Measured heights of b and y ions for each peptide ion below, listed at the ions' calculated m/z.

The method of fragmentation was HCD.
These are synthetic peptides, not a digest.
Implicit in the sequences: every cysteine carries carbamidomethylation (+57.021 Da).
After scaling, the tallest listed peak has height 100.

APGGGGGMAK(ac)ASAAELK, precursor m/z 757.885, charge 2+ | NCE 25
147.113 5 y1
169.097 4 b2
260.197 15 y2
283.140 4 b4
340.162 3 b5
389.239 5 y3
397.183 4 b6
460.277 3 y4
531.314 4 y5
563.769 4 b14++
585.245 10 b8
618.346 10 y6
628.290 3 b15++
656.282 5 b9
673.840 18 y15++
689.383 15 y7
722.367 100 y16++
826.388 15 b10
859.488 15 y8
897.425 12 b11
930.525 15 y9
1055.494 9 b13
1118.587 9 y11
1126.531 4 b14
1175.609 10 y12
1232.630 3 y13
1255.574 10 b15
1346.673 23 y15
1368.658 4 b16

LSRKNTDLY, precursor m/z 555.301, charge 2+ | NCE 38
182.081 23 y1
201.123 17 b2
295.165 9 y2
300.185 2 b5++
350.709 9 b6++
357.224 7 b3
408.222 43 b7++
464.764 4 b8++
485.319 6 b4
599.362 6 b5
700.410 12 b6
815.437 100 b7
928.521 7 b8
996.511 7 y8

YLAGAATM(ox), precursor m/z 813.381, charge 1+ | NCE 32
166.053 51 y1
267.101 100 y2
277.155 21 b2
338.138 31 y3
348.192 9 b3
405.213 11 b4
466.197 13 y5
476.250 22 b5
537.234 18 y6
547.287 15 b6

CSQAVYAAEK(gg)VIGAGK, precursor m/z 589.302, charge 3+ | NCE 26
147.113 30 y1
204.134 31 y2
248.070 58 b2
275.171 26 y3
332.193 94 y4
376.129 23 b3
445.277 59 y5
447.166 35 b4
458.267 30 y8++
493.785 38 y9++
529.304 34 y10++
544.345 47 y6
546.234 49 b5
610.835 79 y11++
660.370 57 y12++
695.888 100 y13++
709.297 53 b6
759.917 68 y14++
780.334 36 b7
781.885 33 b14++
786.483 29 y7
803.433 65 y15++
851.372 27 b8
915.526 39 y8
986.563 51 y9
1057.600 20 y10

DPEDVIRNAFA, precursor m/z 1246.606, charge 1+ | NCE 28
556.225 1 b5
790.457 9 y7
825.410 1 b7
905.484 4 y8
1131.579 100 y10
1157.559 1 b10

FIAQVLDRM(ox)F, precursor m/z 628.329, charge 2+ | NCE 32
166.086 3 y1
261.160 100 b2
313.122 4 y2
332.197 23 b3
349.171 2 y5++
460.255 13 b4
462.734 2 y7++
469.223 20 y3
472.272 2 b8++
559.324 5 b5
584.250 26 y4
697.334 58 y5
796.402 46 y6
924.461 21 y7
943.536 2 b8
995.498 75 y8
1108.582 3 y9

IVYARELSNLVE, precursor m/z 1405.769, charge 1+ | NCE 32
213.160 36 b2
376.223 39 b3
447.260 22 b4
603.361 64 b5
732.404 38 b6
845.488 16 b7
932.520 9 b8
959.516 11 y8
1030.553 22 y9
1046.563 36 b9
1159.647 53 b10
1258.715 100 b11

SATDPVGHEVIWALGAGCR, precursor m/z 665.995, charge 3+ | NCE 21
159.076 5 b2
175.119 5 y1
260.124 2 b3
317.160 8 y6++
335.150 2 y2
352.679 2 y7++
375.151 3 b4
392.171 17 y3
445.719 14 y8++
463.208 15 y4
497.235 4 b10++
502.261 4 y9++
520.230 100 y5
553.777 7 b11++
633.314 51 y6
646.817 24 b12++
682.336 73 b13++
704.351 22 y7
713.356 2 y13++
738.878 15 b14++
767.388 11 b15++
802.907 5 b16++
811.417 11 y15++
831.418 3 b17++
868.930 3 y16++
890.430 11 y8
911.433 2 b18++
919.454 11 y17++
993.464 8 b10
1003.514 2 y9
1106.548 21 b11
1292.627 2 b12
1363.664 6 b13

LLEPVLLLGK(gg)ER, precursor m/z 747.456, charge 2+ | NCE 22
175.119 4 y1
227.175 28 b2
304.162 5 y2
356.218 32 b3
546.299 6 y3
552.339 9 b5
569.851 100 y9++
603.321 47 y4
634.372 56 y10++
665.423 18 b6
690.914 4 y11++
716.405 31 y5
778.507 18 b7
829.489 23 y6
891.591 21 b8
942.573 15 y7
948.613 4 b9
1041.641 5 y8
1138.694 70 y9
1267.737 11 y10
1319.793 2 b11

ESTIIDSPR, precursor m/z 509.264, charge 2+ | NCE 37
175.119 15 y1
217.082 5 b2
272.172 10 y2
318.130 5 b3
359.204 78 y3
474.231 60 y4
587.315 100 y5
700.399 23 y6
801.446 13 y7
888.479 3 y8

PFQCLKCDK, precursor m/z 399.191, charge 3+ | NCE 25
147.113 9 y1
245.128 6 b2
262.140 3 y2
332.178 1 y5++
373.187 5 b3
412.194 6 y6++
422.170 13 y3
467.717 34 b7++
476.223 19 y7++
525.231 9 b8++
533.218 5 b4
549.757 100 y8++
550.265 75 y4
646.302 1 b5
663.349 4 y5
823.380 13 y6

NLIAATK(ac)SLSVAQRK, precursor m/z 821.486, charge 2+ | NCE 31
228.134 71 b2
303.214 6 y2
341.218 60 b3
412.255 20 b4
431.272 5 y3
483.293 4 b5
502.310 19 y4
601.378 5 y5
615.862 25 y11++
651.380 34 y12++
688.410 27 y6
707.922 42 y13++
754.446 5 b7
801.494 21 y7
888.526 45 y8
1058.632 36 y9
1159.679 55 y10
1230.716 70 y11
1301.754 100 y12
1414.838 19 y13

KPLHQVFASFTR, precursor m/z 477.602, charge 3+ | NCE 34
175.119 63 y1
226.155 3 b2
238.653 16 b4++
276.167 13 y2
302.682 48 b5++
339.239 5 b3
352.216 19 b6++
423.235 18 y3
425.750 6 b7++
461.269 2 b8++
510.267 71 y4
546.783 31 y9++
581.304 94 y5
603.325 6 y10++
604.357 21 b5
651.851 18 y11++
703.425 15 b6
728.373 100 y6
827.441 37 y7
955.500 19 y8
1092.558 3 y9